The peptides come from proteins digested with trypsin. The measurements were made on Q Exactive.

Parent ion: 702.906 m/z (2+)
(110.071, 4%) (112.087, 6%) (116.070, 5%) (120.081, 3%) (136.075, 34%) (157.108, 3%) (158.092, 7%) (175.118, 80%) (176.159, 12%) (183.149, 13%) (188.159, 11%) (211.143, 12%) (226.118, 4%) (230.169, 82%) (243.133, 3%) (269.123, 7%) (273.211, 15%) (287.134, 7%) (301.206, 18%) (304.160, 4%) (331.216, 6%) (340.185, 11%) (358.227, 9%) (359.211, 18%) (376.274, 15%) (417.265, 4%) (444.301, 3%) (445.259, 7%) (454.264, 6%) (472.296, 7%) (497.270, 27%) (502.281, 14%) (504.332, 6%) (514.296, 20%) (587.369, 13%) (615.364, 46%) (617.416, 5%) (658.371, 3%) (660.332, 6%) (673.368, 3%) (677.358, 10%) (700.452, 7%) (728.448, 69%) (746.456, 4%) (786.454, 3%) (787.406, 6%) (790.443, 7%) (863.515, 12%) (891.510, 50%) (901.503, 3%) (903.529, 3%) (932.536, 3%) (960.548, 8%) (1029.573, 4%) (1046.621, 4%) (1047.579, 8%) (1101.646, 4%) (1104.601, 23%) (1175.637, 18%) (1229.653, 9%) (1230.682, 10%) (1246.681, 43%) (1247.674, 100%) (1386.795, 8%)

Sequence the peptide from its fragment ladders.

At charge 2+, a precursor m/z of 702.906 gives a neutral mass of 1403.797 Da.

The y ions, taken from the C-terminus, build up from water plus a proton (19.018):
y1 175.118: +156.100 = R
y2 304.160: +129.042 = E
y4 514.296: +210.136 = a gap that could be L/I + P
y5 677.358: +163.062 = Y
y6 790.443: +113.085 = L/I
y7 903.529: +113.086 = L/I
y8 960.548: +57.019 = G
y9 1047.579: +87.031 = S
y10 1104.601: +57.022 = G
Gap from the last y ion to MH+: 300.20 = A with the terminal +229.16

Series: b; read from: N-terminus; start: a proton (1.007):
b1 301.206: +300.199 = A with the terminal +229.16
b2 358.227: +57.021 = G
b3 445.259: +87.032 = S
b4 502.281: +57.022 = G
b5 615.364: +113.083 = L/I
b6 728.448: +113.084 = L/I
b7 891.510: +163.062 = Y
b9 1101.646: +210.136 = a gap that could be L/I + P
b10 1230.682: +129.036 = E
Taking water and the last b ion from MH+ leaves 156.11 = R

Combined: (tmt)-AGSGLLY[gap 210.136]ER. These steps give only the mass of each gap. Each L may be isoleucine.

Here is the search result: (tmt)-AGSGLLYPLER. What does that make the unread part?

PL weighs 210.137, for the gap of 210.136.
Total: 1403.798 Da calculated, 1403.797 Da from the precursor.

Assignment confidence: 0.99
What each peak is:
175.118 → y1
304.160 → y2
514.296 → y4
677.358 → y5
790.443 → y6
903.529 → y7
960.548 → y8
1047.579 → y9
1104.601 → y10
301.206 → b1
358.227 → b2
445.259 → b3
502.281 → b4
615.364 → b5
728.448 → b6
891.510 → b7
1101.646 → b9
1230.682 → b10
157.108 → y1-H2O
158.092 → y1-NH3
287.134 → y2-NH3
497.270 → y4-NH3
660.332 → y5-NH3
1029.573 → y9-H2O
273.211 → a1
417.265 → a3
587.369 → a5
700.452 → a6
863.515 → a7
183.149 → int(PL-CO)
211.143 → int(PL)
243.133 → int(LE)
340.185 → int(PLE)
112.087 → R-NH3 immonium
136.075 → Y immonium
230.169 → cleaved tag